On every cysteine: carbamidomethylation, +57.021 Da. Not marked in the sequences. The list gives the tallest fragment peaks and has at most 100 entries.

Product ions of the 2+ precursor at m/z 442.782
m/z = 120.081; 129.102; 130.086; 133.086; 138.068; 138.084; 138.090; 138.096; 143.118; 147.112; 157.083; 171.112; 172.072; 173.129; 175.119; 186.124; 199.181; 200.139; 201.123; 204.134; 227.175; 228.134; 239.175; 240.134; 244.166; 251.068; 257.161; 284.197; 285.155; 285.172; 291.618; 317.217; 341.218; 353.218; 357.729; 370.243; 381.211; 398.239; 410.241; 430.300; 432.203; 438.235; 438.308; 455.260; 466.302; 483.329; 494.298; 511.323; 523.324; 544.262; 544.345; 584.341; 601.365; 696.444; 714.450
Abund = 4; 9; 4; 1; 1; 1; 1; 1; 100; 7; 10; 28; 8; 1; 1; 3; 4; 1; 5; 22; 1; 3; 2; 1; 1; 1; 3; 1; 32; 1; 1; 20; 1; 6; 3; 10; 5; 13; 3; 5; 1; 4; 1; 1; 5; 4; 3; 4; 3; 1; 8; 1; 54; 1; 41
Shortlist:
1. GLLGNLLGK | 0.99
Matched intensity: 81%; Precursor neutral mass: 883.549 Da; Residues the ladder does not order: G1-L2
Peak labels:
143.118  a2
601.365  y6
714.450  y7
285.155  internal LGN
171.112  b2
204.134  y2
317.217  y3
398.239  internal LLGN
129.102  y1-H2O
172.072  internal GN
544.345  y5
147.112  y1
430.300  y4
130.086  y1-NH3
199.181  internal LL-CO
438.235  b5-NH3
357.729  y7++
186.124  y2-H2O
228.134  internal NL
584.341  y6-NH3
200.139  internal NL-CO
227.175  internal LL
284.197  b3
455.260  b5
341.218  b4

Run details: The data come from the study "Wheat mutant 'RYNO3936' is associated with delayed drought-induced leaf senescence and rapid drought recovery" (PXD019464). Sample: Triticum aestivum. Experimental condition: material: leaf. Protease used: trypsin. Measurements were performed with Orbitrap Fusion as the instrument.